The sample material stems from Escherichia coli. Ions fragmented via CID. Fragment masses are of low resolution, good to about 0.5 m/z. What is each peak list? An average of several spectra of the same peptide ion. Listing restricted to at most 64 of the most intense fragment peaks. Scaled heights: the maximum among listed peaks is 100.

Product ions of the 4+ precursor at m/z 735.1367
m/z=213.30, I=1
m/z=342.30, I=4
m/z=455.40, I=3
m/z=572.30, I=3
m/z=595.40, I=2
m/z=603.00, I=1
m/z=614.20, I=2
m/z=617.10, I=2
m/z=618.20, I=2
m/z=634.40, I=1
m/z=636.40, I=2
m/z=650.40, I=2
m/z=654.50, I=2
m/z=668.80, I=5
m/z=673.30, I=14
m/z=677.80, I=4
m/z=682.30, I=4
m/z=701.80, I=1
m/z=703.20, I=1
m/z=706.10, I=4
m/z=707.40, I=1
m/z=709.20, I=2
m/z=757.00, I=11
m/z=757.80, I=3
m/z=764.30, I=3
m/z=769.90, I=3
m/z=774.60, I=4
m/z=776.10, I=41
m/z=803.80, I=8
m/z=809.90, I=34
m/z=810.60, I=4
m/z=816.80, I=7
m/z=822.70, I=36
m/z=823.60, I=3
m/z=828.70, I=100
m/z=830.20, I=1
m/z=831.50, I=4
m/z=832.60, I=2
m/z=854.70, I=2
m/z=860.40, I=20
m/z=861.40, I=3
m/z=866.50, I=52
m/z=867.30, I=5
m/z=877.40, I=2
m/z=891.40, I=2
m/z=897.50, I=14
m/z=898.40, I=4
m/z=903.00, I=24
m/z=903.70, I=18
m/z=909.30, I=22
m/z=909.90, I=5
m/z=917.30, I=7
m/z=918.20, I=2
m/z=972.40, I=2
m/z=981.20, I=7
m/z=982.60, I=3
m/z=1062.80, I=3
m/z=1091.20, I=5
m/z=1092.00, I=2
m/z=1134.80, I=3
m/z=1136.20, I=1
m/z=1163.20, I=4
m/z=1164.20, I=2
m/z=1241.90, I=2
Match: VLEIGTGSGYQTAILAHLVQHVC(+57.02)SVER (0.98)
Calculated monoisotopic mass: 2936.5178 Da
Share of listed intensity explained: 62%
From protein: Protein-L-isoaspartate O-methyltransferase (pcm, P0A7A5)
Location: 79-105
Protein's organism: Escherichia coli
Order not fixed by the main ion series: V1-L2, A13-I14, L15-A16, H17-V22, C23-R27
Fragment matches: 650.40 (y5+) | 682.30 (y11++) | 774.60 (y13++ +LA) | 866.50 (y15++ +AI) | 917.30 (y16++ +T) | 981.20 (y17++ +Q) | 1062.80 (y18++ +Y) | 1091.20 (y19++ +G) | 1134.80 (y20++ +S) | 757.00 (y20+++) | 1163.20 (y21++ +G) | 776.10 (y21+++) | 809.90 (y22+++ +T) | 828.70 (y23+++ +G) | 909.30 (y25+++ +EI) | 342.30 (b3+ +VLE) | 455.40 (b4+ +I) | 673.30 (y11-H2O++) | 860.40 (y24-H2O+++)